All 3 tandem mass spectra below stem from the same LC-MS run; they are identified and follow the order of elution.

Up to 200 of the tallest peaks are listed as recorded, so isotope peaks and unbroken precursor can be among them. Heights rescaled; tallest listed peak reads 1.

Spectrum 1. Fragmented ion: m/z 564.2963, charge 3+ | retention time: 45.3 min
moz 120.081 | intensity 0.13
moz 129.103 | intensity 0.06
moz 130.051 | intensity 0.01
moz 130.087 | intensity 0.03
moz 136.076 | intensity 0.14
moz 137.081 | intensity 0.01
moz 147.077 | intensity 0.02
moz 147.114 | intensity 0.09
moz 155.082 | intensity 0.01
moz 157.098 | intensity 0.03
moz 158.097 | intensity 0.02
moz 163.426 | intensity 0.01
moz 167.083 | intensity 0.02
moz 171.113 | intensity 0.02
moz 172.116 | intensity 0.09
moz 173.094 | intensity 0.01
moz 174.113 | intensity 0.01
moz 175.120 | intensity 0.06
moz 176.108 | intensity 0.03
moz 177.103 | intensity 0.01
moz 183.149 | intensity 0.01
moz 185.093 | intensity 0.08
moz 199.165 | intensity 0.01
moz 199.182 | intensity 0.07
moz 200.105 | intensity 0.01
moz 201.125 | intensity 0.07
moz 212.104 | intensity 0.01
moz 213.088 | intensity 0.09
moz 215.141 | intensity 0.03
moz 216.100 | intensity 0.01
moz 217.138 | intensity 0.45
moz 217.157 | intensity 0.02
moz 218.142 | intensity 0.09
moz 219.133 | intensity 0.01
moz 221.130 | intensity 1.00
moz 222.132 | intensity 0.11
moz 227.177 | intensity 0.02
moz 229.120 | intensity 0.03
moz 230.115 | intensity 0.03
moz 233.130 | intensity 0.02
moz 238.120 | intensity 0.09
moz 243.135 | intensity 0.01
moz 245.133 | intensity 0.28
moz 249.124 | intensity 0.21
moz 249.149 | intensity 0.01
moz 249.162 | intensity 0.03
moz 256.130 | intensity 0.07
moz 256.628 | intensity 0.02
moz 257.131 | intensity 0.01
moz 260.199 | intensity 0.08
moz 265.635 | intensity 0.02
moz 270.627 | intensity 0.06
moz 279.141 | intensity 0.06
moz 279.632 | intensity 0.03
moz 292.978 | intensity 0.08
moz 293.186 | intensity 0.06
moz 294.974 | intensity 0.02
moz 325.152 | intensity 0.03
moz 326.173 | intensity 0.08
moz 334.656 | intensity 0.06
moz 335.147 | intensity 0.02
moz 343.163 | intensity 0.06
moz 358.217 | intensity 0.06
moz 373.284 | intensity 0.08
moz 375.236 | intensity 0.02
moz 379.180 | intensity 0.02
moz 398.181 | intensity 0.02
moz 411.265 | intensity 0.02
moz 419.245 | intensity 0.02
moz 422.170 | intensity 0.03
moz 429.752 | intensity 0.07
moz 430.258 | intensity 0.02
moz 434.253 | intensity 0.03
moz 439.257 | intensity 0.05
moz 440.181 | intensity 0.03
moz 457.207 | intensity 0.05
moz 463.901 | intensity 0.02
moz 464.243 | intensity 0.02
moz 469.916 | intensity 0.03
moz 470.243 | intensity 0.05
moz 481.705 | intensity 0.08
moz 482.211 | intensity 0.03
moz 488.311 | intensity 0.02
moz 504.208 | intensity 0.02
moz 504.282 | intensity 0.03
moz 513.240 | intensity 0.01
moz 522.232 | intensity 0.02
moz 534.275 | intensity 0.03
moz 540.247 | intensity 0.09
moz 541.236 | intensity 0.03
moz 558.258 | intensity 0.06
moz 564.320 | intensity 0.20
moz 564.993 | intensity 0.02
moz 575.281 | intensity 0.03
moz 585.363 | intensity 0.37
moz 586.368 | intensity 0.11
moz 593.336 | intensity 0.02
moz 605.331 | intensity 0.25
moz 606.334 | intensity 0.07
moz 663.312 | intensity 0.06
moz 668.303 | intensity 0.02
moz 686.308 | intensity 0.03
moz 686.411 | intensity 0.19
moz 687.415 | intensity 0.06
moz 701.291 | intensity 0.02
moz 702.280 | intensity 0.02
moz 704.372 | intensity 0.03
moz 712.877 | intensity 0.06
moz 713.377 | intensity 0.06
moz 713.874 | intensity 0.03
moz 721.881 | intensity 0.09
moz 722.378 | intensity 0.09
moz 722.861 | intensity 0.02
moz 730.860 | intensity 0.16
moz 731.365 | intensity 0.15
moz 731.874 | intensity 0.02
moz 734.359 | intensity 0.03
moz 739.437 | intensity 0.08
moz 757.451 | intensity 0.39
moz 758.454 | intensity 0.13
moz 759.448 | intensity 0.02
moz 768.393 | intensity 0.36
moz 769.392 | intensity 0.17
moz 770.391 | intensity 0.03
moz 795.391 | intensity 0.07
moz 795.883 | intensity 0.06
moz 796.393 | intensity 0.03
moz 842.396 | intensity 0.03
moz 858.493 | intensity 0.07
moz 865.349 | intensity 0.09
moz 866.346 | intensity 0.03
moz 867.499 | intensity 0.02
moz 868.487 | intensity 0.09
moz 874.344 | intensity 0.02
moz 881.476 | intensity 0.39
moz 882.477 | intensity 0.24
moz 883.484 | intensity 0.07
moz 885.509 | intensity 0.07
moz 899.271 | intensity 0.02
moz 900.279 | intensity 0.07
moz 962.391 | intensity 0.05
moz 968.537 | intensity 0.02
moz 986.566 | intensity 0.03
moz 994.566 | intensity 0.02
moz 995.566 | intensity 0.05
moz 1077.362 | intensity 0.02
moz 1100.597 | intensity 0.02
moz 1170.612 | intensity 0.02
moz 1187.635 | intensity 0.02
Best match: TFPSASNTQATPDLLK
How sure: secure
Alternative assignments: none in contention
Chemical formula: C74H119N19O26 | Matched intensity: 41% | Source protein: Cingulin-like protein 1 (CGNL1, Q0VF96) | Organism: Homo sapiens | Observed mass: 1689.867 Da
Peak assignments:
a2 221.130
y7 757.451
y5 585.363
b2 249.124
y6 686.411
y7 M+1 758.454
imm(F) 120.081
a2 M+1 222.132
y5 M+1 586.368
y1 147.114
y14 2+ 721.881
y8-NH3 868.487
y14 2+ M+1 722.378
int PSA-H2O 238.120
int PDL 326.173
y3 373.284
y2 260.199
y7-H2O 739.437
y8 885.509
int PSA 256.130
y14-NH3 2+ 713.377
y1-H2O 129.103
int PSAS 343.163
y14-H2O 2+ 712.877
int PSASNT 558.258
y6 M+1 687.415
y5 2+ 293.186
int PDLL 439.257
int PSASN 457.207
y1-NH3 130.087
y8-H2O 2+ 434.253
y9 986.566
y14-NH3 2+ M+1 713.874
y11 1187.635
y10 1100.597
y11-NH3 1170.612
y4 488.311
y8-H2O 867.499
int PSA M+1 257.131

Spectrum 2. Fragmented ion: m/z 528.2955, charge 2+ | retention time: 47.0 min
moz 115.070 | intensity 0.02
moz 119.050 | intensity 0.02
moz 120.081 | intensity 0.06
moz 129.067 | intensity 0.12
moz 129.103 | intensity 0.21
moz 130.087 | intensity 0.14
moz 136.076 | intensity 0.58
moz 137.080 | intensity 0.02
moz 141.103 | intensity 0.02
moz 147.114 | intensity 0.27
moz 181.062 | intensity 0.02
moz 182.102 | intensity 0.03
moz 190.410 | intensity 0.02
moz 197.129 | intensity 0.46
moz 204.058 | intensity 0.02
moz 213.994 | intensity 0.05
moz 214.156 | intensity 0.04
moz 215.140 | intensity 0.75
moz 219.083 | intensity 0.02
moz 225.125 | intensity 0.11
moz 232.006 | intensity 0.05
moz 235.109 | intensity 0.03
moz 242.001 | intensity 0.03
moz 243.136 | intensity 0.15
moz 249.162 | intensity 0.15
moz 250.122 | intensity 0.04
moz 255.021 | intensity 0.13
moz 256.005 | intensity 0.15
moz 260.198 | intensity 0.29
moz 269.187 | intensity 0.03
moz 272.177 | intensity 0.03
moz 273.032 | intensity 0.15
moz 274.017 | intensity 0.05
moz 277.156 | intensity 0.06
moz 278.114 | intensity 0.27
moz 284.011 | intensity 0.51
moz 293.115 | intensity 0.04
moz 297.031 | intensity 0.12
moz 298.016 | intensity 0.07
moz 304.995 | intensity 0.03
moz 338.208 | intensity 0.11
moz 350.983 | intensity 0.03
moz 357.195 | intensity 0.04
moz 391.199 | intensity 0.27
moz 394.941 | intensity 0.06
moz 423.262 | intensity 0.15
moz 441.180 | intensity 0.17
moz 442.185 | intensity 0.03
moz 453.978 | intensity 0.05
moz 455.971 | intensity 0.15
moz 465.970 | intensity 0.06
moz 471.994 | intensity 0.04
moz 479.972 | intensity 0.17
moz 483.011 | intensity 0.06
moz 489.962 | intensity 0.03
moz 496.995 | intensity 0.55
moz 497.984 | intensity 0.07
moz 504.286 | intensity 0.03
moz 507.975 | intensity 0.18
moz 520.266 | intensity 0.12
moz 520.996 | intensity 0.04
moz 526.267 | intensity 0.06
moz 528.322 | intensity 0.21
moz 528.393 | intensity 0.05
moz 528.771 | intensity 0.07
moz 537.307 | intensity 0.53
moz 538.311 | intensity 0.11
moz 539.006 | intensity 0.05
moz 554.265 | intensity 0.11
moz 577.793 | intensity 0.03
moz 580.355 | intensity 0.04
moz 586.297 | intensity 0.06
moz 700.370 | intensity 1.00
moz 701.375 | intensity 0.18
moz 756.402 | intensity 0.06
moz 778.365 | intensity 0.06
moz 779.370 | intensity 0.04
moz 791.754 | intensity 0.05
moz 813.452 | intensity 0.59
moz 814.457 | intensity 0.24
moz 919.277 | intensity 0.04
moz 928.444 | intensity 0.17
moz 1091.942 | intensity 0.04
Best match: Q(deam)ILYNYLK
How sure: secure
Alternative assignments: none in contention
Chemical formula: C51H78N10O14 | Matched intensity: 57% | Source protein: Cingulin-like protein 1 (CGNL1, Q0VF96) | Organism: Homo sapiens | Observed mass: 1054.576 Da
Peak assignments:
y5 700.370
a2 215.140
y6 813.452
imm(Y) 136.076
y4 537.307
y2 260.198
int LYN 391.199
y1 147.114
int YN 278.114
y6 M+1 814.457
y1-H2O 129.103
y5 M+1 701.375
int YNY 441.180
y3 423.262
int LY-CO 249.162
b2 243.136
y1-NH3 130.087
b2-H2O 225.125
b3-H2O 338.208
y4 M+1 538.311
int LYNY 554.265
int LY 277.156
int YN-CO 250.122
int YNY M+1 442.185
int ILYN 504.286
imm(Y) M+1 137.080

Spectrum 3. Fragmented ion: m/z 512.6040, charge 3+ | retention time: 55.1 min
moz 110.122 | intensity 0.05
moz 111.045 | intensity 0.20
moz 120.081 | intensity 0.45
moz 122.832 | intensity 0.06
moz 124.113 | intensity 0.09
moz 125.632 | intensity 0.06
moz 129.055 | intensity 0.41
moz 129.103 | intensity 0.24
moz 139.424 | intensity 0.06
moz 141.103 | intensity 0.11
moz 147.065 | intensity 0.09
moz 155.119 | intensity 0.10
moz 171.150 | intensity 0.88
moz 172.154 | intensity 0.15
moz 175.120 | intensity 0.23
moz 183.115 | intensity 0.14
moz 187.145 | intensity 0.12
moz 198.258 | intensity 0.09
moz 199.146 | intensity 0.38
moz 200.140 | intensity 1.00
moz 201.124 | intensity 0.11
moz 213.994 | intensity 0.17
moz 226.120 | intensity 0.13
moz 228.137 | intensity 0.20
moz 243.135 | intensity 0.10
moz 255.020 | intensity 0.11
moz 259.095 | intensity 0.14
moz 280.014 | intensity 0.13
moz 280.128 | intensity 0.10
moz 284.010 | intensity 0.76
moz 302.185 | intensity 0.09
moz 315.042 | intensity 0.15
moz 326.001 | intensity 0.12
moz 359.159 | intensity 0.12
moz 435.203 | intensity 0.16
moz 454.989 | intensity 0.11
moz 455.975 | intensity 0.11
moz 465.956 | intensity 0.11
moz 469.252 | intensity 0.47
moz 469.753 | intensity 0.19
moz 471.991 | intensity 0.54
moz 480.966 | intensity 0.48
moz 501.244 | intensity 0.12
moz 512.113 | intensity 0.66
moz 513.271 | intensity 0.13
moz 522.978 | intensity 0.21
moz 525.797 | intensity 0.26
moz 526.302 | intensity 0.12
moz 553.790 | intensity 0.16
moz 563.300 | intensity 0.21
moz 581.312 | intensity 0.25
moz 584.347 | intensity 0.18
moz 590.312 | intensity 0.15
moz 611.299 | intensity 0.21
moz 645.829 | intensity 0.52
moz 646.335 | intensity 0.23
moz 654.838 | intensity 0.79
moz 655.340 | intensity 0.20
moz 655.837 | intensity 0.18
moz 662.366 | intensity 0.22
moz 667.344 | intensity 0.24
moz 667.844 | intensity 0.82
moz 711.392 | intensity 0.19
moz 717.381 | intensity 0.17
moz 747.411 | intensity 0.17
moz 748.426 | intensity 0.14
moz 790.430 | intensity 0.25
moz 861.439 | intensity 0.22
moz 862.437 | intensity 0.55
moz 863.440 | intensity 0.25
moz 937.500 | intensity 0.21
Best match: NLEELFQVKMER
How sure: secure
Alternative assignments: none in contention
Chemical formula: C67H110N18O21S | Matched intensity: 36% | Source protein: Cingulin-like protein 1 (CGNL1, Q0VF96) | Organism: Homo sapiens | Observed mass: 1534.790 Da
Peak assignments:
a2 200.140
y10 2+ 654.838
y10-H2O 2+ 645.829
y7 2+ 469.252
imm(F) 120.081
y8 2+ 525.797
y9-H2O 2+ 581.312
y6 790.430
y10-H2O 2+ M+1 646.335
y1 175.120
y5 662.366
y7 937.500
y4 563.300
y10 2+ M+1 655.340
b2 228.137
y7 2+ M+1 469.753
y10 2+ M+2 655.837
y3 435.203
y9 2+ 590.312
y8 2+ M+1 526.302

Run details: The sample was prepared from Homo sapiens. Digested with trypsin. Fragmentation technique: HCD.